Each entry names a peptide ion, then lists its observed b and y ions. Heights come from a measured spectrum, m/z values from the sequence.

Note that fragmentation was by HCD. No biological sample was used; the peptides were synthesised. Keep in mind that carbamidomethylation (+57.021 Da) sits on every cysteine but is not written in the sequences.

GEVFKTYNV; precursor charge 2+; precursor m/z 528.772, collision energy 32
118.086	29	y1
187.071	100	b2
232.129	22	y2
286.140	27	b3
433.208	7	b4
496.240	5	y4
561.303	7	b5
624.335	37	y5
662.351	10	b6
771.404	68	y6
825.414	10	b7
870.472	27	y7
939.457	10	b8

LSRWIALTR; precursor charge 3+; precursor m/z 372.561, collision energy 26
175.119	9	y1
195.129	1	y3(2+)
201.123	1	b2
230.648	1	y4(2+)
272.156	1	b4(2+)
276.167	16	y2
328.698	1	b5(2+)
357.224	8	b3
389.251	35	y3
458.280	10	y7(2+)
460.288	60	y4
501.796	100	y8(2+)
543.304	14	b4
573.372	3	y5
656.388	9	b5
727.425	8	b6
759.451	4	y6

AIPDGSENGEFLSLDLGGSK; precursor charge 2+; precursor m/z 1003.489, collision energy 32
147.113	10	y1
185.128	9	b2
234.145	15	y2
291.166	21	y3
348.188	69	y4
454.230	1	b5
461.272	78	y5
541.262	2	b6
576.299	58	y6
689.383	30	y7
776.415	90	y8
862.902	1	y17(2+)
889.499	47	y9
911.429	100	y18(2+)
967.971	1	y19(2+)
970.411	1	b10
1036.567	60	y10
1117.480	1	b11
1165.610	15	y11
1222.631	40	y12
1336.674	26	y13
1430.680	1	b14
1465.717	10	y14
1552.749	6	y15
1609.770	10	y16
1724.797	6	y17
1821.850	8	y18

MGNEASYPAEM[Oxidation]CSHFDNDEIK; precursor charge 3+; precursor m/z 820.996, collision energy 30
147.113	9	y1
189.069	5	b2
260.197	11	y2
303.112	15	b3
389.239	5	y3
432.155	9	b4
503.192	3	b5
504.266	1	y4
590.224	2	b6
618.309	7	y5
632.767	1	y10(2+)
706.284	5	y11(2+)
733.336	7	y6
753.287	1	b7
770.806	5	y12(2+)
806.324	6	y13(2+)
854.851	100	y14(2+)
880.405	8	y7
936.382	18	y15(2+)
979.898	16	y16(2+)
1015.417	12	y17(2+)
1017.464	6	y8
1104.496	4	y9
1165.470	1	y20(2+)
1264.526	6	y10
1411.562	3	y11
1540.604	1	y12
1611.641	1	y13
1708.694	2	y14

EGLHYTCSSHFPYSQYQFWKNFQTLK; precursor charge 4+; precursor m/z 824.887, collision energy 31
147.113	31	y1
187.071	9	b2
260.197	18	y2
300.155	2	b3
361.245	20	y3
437.214	19	b4
439.758	6	y7(2+)
489.303	8	y4
532.798	9	y8(2+)
586.743	66	b10(2+)
600.278	13	b5
606.332	9	y9(2+)
636.372	11	y5
660.000	13	y15(3+)
701.325	6	b6
708.804	2	b12(2+)
709.023	5	y16(3+)
750.414	32	y6
751.893	6	y11(2+)
754.709	2	y17(3+)
790.335	10	b13(2+)
833.851	6	b14(2+)
859.438	18	y13(2+)
866.074	4	y20(3+)
878.509	30	y7
897.881	16	b15(2+)
899.757	8	y21(3+)
940.970	8	y14(2+)
954.111	11	y22(3+)
979.412	10	b16(2+)
989.497	100	y15(2+)
1035.420	20	b9
1043.442	12	b17(2+)
1063.031	16	y16(2+)
1064.589	26	y8
1116.976	7	b18(2+)
1131.560	4	y17(2+)
1172.479	7	b10
1211.657	19	y9
1319.547	8	b11
1339.716	6	y10
1502.779	5	y11

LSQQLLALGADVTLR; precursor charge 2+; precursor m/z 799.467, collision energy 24
175.119	9	y1
389.251	10	y3
457.241	11	b4
570.325	22	b5
683.409	10	b6
731.405	100	y7
754.446	21	b7
844.489	71	y8
867.530	12	b8
915.526	83	y9
995.588	10	b10
1028.610	56	y10
1141.694	26	y11

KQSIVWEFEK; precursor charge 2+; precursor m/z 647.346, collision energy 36
147.113	53	y1
257.161	27	b2
276.155	34	y2
344.193	8	b3
423.224	100	y3
436.237	1	b7(2+)
457.277	8	b4
552.266	60	y4
556.345	16	b5
574.293	9	b9(2+)
738.346	94	y5
742.425	13	b6
837.414	55	y6
871.467	20	b7
950.498	18	y7
1018.536	8	b8
1037.530	80	y8
1147.578	10	b9
1165.589	21	y9

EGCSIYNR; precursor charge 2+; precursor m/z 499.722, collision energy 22
175.119	6	y1
187.071	3	b2
289.162	19	y2
347.102	7	b3
406.690	18	y6(2+)
434.134	2	b4
435.200	7	y7(2+)
452.225	100	y3
565.309	19	y4
652.341	37	y5
812.372	4	y6
869.393	2	y7

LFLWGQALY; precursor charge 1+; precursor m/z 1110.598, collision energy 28
182.081	6	y1
261.160	83	b2
295.165	12	y2
366.202	8	y3
374.244	100	b3
494.261	16	y4
551.282	9	y5
560.323	44	b4
617.345	26	b5
737.362	24	y6
745.403	35	b6
816.440	98	b7
850.446	9	y7
929.524	29	b8
997.514	1	y8

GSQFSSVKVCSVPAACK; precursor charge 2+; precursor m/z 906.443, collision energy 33
145.061	1	b2
147.113	9	y1
273.119	11	b3
307.143	41	y2
378.181	24	y3
420.188	5	b4
449.218	6	y4
507.220	2	b5
546.270	100	y5
560.286	3	y10(2+)
594.252	2	b6
645.339	6	y6
693.320	6	b7
696.852	5	y13(2+)
732.371	7	y7
770.387	7	y14(2+)
834.416	2	y15(2+)
892.402	20	y8
920.484	12	b9
991.470	18	y9
1080.514	4	b10
1119.565	18	y10
1167.546	3	b11
1218.633	6	y11
1266.615	11	b12
1305.665	7	y12
1392.697	7	y13

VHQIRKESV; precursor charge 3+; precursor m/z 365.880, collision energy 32
118.086	23	y1
205.118	17	y2
237.135	39	b2
365.193	7	b3
430.253	15	y7(2+)
446.262	4	b7(2+)
462.256	5	y4
489.778	13	b8(2+)
498.783	100	y8(2+)
618.357	8	y5
731.441	47	y6
859.500	62	y7